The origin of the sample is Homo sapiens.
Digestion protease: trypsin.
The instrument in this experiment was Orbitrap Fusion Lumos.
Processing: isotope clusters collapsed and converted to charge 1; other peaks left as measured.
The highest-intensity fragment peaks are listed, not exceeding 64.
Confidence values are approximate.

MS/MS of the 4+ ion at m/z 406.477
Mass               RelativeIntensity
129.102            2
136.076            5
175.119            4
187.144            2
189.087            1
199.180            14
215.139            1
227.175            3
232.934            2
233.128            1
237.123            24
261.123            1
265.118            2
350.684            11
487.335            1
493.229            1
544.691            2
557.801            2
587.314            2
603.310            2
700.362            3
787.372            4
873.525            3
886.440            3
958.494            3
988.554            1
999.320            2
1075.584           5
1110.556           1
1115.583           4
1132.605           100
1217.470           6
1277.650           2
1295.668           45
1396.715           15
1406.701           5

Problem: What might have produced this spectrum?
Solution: LITYGSDRTEALKR
Estimated confidence: confident

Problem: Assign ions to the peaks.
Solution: y10 1132.605 | y11 1295.668 | int TY-28 237.123 | y12 1396.715 | a2 199.180 | imm Y 136.076 | y9 1075.584 | y10-17 1115.583 | y1 175.119 | y7 873.525 | b2 227.175 | int TY 265.118 | y10-18(2+) 557.801 | y11-18 1277.650 | int IT-28 187.144 | y8 988.554 | y4 487.335 | int IT 215.139

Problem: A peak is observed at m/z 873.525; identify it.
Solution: Ion y7 is the peak at m/z 873.525: the last 7 residues (RTEALKR), charge 1+.

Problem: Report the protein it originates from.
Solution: Propionyl-CoA carboxylase alpha chain, mitochondrial (PCCA, P05165), residues 452 to 465.

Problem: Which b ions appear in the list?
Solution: b2.

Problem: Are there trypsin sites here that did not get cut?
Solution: Missed after R8 and K13; count 2.